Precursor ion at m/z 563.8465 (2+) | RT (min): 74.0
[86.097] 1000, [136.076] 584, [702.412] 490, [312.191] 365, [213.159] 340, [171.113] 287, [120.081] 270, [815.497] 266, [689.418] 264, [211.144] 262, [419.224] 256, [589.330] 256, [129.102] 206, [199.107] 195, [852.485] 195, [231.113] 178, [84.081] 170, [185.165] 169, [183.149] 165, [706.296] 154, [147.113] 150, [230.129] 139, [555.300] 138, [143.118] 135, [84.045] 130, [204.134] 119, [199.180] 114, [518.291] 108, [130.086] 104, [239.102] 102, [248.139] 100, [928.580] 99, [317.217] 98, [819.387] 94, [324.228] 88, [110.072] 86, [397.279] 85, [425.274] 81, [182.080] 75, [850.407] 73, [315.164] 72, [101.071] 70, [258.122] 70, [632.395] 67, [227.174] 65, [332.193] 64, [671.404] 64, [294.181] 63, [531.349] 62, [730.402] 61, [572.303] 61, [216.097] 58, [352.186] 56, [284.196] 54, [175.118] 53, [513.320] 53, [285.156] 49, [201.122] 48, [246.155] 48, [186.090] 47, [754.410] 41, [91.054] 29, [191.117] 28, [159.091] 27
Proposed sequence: TPLILAVSQGK
How sure: 0.99
Also possible: none
PTMs: none; Formula: C51H91N13O15; Matched intensity: 58%; Backbone bonds with an ion: 10 of 10; Measured neutral mass: 1125.678 Da
Annotation: 84.045 -> immonium Q-NH3; 84.081 -> immonium K-NH3; 86.097 -> immonium L/I; 101.071 -> immonium Q; 129.102 -> y1-H2O; 130.086 -> y1-NH3; 147.113 -> y1; 171.113 -> a2; 183.149 -> internal PL-CO; 199.107 -> b2; 199.180 -> internal LI-CO; 204.134 -> y2; 211.144 -> internal PL; 216.097 -> internal SQ; 227.174 -> internal LI; 284.196 -> a3; 294.181 -> b3-H2O; 312.191 -> b3; 315.164 -> y3-NH3; 324.228 -> internal PLI; 332.193 -> y3; 397.279 -> a4; 419.224 -> y4; 425.274 -> b4; 513.320 -> y10^2+; 518.291 -> y5; 572.303 -> y6-NH3; 589.330 -> y6; 702.412 -> y7; 815.497 -> y8; 928.580 -> y9

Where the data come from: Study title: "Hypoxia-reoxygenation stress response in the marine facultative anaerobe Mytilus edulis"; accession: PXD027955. The sample is from Mytilus edulis. Recorded for this sample: material: digestive gland mitochondria; extract: phosphoprotein enrichment; treatment: normoxic control. The peptides come from proteins digested with trypsin. The mass spectrometer used for acquisition was Q Exactive.